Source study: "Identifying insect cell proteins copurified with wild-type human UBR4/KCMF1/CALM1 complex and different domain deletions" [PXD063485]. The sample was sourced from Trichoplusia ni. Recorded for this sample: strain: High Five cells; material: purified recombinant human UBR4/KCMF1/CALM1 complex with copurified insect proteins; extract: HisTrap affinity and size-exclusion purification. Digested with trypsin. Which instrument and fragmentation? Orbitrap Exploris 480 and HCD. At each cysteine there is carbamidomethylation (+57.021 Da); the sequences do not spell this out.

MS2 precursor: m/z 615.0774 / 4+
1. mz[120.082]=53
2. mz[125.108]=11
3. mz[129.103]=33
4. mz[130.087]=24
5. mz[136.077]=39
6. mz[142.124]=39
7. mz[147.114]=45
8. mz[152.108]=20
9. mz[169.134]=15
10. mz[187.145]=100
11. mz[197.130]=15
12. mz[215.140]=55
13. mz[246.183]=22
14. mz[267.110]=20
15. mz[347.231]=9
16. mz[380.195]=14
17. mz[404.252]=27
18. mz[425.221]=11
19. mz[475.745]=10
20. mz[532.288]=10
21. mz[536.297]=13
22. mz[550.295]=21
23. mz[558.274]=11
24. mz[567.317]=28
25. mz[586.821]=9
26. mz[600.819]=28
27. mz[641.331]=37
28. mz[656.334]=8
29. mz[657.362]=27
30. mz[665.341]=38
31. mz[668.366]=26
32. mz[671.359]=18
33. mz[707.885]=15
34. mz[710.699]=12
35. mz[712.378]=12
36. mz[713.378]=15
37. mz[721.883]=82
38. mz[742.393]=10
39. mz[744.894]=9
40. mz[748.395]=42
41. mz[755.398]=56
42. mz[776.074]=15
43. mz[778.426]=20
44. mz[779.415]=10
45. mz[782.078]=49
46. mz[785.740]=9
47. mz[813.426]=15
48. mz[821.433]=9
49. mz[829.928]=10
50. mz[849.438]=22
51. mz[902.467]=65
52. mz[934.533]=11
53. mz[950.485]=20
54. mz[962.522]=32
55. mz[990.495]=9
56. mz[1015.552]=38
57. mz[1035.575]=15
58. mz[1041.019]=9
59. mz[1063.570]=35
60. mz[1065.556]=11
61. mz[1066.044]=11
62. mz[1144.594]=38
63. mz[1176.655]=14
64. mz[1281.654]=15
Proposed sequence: LTLNVNRDHIHEIFSTYGTVK
ID confidence: 99%
Molecular formula: C110H173N31O33
Precursor error: -0.3 ppm
Intensity explained: 71%
Bonds covered: 15 of 20
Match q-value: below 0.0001
Protein match: RNA-binding protein with serine-rich domain 1-A-like isoform X1 (LOC113498912, A0A7E5W2Y7)
Residues whose order the peaks leave open: N4-H9
Fragment ions: imm F = 120.082; y1-18 = 129.103; y1-17 = 130.087; imm Y = 136.077; y1 = 147.114; a2 = 187.145; b2-18 = 197.130; b2 = 215.140; y2 = 246.183; internal HE = 267.110; y3 = 347.231; internal IHE = 380.195; y4 = 404.252; b9^2 = 532.288; y5-17 = 550.295; y5 = 567.317; y11^2 = 641.331; b11^2 = 657.362; y6 = 668.366; y18^3 = 710.699; b12^2 = 721.883; y19^3 = 748.395; y7 = 755.398; b13^2 = 778.426; y20^3 = 782.078; y8 = 902.467; y16-17^2 = 950.485; y9 = 1015.552; a9 = 1035.575; b9 = 1063.570; y10 = 1144.594; b10 = 1176.655; y11 = 1281.654